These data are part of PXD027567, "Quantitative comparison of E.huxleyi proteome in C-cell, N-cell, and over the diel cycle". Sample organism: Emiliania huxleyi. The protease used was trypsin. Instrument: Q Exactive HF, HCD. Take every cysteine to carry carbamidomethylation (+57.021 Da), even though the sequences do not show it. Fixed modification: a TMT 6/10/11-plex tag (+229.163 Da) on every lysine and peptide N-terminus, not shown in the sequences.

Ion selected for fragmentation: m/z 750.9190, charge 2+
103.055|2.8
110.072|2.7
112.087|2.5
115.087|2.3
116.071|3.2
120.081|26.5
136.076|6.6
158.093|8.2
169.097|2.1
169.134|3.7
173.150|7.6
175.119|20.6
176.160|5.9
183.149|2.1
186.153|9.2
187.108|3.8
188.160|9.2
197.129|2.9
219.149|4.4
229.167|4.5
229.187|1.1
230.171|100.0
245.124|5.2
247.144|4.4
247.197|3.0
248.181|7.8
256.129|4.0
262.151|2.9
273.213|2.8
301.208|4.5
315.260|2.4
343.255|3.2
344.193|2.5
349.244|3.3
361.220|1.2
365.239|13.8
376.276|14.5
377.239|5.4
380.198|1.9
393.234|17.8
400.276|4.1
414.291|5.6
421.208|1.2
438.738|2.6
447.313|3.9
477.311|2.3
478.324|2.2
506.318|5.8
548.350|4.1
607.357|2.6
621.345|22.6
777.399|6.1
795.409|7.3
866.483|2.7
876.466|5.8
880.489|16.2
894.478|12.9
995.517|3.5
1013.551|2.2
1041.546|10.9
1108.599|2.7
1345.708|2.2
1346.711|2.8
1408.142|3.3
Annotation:
| m/z | ion |
|---|---|
| 175.119 | y1+ +R |
| 262.151 | y2+ +S |
| 361.220 | y3+ +V |
| 607.357 | y5+ +FV |
| 880.489 | y8+ +SSV |
| 995.517 | y9+ +D |
| 1108.599 | y10+ +L |
| 393.234 | b1+ +Y |
| 506.318 | b2+ +L |
| 621.345 | b3+ +D |
| 795.409 | b5+ +SS |
| 894.478 | b6+ +V |
| 1041.546 | b7+ +F |
| 158.093 | y1-NH3+ |
| 245.124 | y2-NH3+ |
| 344.193 | y3-NH3+ |
| 777.399 | b5-H2O+ |
| 876.466 | b6-H2O+ |
| 365.239 | a1+ |
| 478.324 | a2+ |
| 866.483 | a6+ |
| 1013.551 | a7+ |
| 169.097 | int(SV-H2O) |
| 187.108 | int(SV) |
| 219.149 | int(VF-CO) |
| 247.144 | int(VF) |
| 421.208 | int(SSVF) |
| 112.087 | immonium R-NH3 |
| 120.081 | immonium F |
| 136.076 | immonium Y |
| 230.171 | intact tag |
Proposed peptides:
  YLDSSVFVVSR	99%
Monoisotopic mass: 1499.8187 Da; Precursor error: +3.2 ppm; Intensity explained: 70%; Cleavages seen: 9 of 10; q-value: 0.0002; Taxon: Emiliania huxleyi; Observed mass: 1499.823 Da; Order not fixed by the main ion series: none